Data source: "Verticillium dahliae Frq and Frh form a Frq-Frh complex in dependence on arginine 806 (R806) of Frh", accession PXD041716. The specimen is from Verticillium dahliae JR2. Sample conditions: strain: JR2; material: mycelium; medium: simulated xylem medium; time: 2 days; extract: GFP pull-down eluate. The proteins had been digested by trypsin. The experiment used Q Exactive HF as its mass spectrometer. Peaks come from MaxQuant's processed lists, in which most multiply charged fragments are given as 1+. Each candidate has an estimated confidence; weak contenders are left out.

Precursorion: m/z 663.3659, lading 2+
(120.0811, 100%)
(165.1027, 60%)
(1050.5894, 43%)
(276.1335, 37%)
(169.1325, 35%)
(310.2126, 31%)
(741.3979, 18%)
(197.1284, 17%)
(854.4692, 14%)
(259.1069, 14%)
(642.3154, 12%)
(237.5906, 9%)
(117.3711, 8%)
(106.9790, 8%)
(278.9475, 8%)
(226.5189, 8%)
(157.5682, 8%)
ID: FQPVIVFNFSK
Probability: 90%
Formula: C66H96N14O15; Matched intensity: 75%; Precursor neutral mass: 1324.717 Da; Order not fixed by the main ion series: F1-Q2, P3-V4, F7-K11
Peak identities: 642.3154 y5, 741.3979 y6, 854.4692 y7, 1050.5894 y9, 276.1335 b2, 259.1069 b2-17, 169.1325 int(PV-28), 197.1284 int(PV), 310.2126 int(PVI), 120.0811 imm. F